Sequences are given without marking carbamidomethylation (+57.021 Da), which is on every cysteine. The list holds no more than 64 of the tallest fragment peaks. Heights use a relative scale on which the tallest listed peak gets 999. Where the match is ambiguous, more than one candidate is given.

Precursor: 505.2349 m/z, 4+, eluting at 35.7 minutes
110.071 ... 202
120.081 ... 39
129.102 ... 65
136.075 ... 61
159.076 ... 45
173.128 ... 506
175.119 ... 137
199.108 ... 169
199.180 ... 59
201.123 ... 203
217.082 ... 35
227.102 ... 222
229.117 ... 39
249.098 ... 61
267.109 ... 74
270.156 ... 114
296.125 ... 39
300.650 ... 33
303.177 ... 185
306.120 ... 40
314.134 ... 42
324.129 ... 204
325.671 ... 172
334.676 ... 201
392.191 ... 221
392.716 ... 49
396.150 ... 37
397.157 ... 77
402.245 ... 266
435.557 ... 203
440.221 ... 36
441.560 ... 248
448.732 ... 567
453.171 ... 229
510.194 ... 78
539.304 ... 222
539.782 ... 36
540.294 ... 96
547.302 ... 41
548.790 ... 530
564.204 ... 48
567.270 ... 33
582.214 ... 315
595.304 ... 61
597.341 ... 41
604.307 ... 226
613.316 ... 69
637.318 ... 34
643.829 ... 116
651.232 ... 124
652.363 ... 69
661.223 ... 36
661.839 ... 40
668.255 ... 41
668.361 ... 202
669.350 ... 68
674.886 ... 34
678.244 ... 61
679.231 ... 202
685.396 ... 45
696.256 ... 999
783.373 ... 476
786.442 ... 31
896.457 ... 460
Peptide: DAHEENPESILDEHVQR, probability 99%
Modified residues: none | Formula: C83H128N26O33 | Mass error: -1.6 ppm | Explained intensity: 84%
Ions assigned: Imm-H at 110.071, a2+ at 159.076, int(SI-CO) at 173.128, y1+ at 175.119, int(PE-CO) at 199.108, int(SI) at 201.123, int(ES) at 217.082, int(PE) at 227.102, int(LD) at 229.117, int(HE-H2O) at 249.098, int(HE) at 267.109, y4++ at 270.156, int(PES-H2O) at 296.125, y2+ at 303.177, b3-H2O+ at 306.120, int(PES) at 314.134, b3+ at 324.129, y5-H2O++ at 325.671, y5++ at 334.676, y6++ at 392.191, int(HEE) at 396.150, b7++ at 397.157, y3+ at 402.245, y7-NH3++ at 440.221, y11+++ at 441.560, y7++ at 448.732, b4+ at 453.171, int(HEEN) at 510.194, y4+ at 539.304, y9-H2O++ at 539.782, y9++ at 548.790, b5-H2O+ at 564.204, b5+ at 582.214, y10-H2O++ at 604.307, y10++ at 613.316, y11++ at 661.839, b6-H2O+ at 678.244, b6-NH3+ at 679.231, b6+ at 696.256, y6+ at 783.373, y7+ at 896.457

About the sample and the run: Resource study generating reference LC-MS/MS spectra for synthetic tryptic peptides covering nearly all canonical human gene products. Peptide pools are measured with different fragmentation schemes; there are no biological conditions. Recorded for this sample: run type: standard. Fragmentation was done with HCD. Source: synthetic peptides.